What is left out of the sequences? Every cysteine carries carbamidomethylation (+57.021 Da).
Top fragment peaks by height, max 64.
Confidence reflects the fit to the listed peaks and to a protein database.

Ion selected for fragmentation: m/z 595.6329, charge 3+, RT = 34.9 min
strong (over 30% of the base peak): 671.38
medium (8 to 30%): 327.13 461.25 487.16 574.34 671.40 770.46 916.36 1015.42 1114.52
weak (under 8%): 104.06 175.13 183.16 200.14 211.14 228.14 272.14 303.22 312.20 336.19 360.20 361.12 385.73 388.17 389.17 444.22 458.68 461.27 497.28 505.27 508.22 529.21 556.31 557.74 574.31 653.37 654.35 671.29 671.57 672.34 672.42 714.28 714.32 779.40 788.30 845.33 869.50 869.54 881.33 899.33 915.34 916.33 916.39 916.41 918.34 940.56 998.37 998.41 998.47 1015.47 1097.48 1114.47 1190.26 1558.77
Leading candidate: NICPNDMAVVPITANR (prob. 99%)
Molecular formula: C74H125N23O24S2
Monoisotopic mass: 1783.8709 Da
Precursor error: +3.3 ppm
Bonds covered: 8 of 15
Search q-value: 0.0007
Protein: Prolactin-inducible protein homolog (Pip, P02816)
Location: 121-136
Taxon: Mus musculus
Neutral mass: 1783.877 Da
Stretches of unproven order: N1-D6, A14-R16
Fragment ions: y6+ = 671.38 | b9+ = 1015.42 | y4+ = 461.25 | y7+ = 770.46 | b8+ = 916.36 | y5+ = 574.34 | internal-CPND = 487.16 | internal-PND = 327.13 | b10+ = 1114.52 | b6+ = 714.28 | y6++ = 336.19 | b8-NH3+ = 899.33 | b9-NH3+ = 998.41 | y6-NH3+ = 654.35 | a2+ = 200.14 | b7+ = 845.33 | internal-PI = 211.14 | internal-PNDMA = 529.21 | b10-NH3+ = 1097.48 | y7++ = 385.73 | y9+ = 940.56 | internal-NDM = 361.12 | y6-H2O+ = 653.37 | y8+ = 869.54 | y3+ = 360.20 | y4-NH3+ = 444.22

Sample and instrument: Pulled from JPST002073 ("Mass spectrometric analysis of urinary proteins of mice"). The sample comes from Mus musculus. The digesting enzyme was trypsin. Acquisition was done on TripleTOF 5600.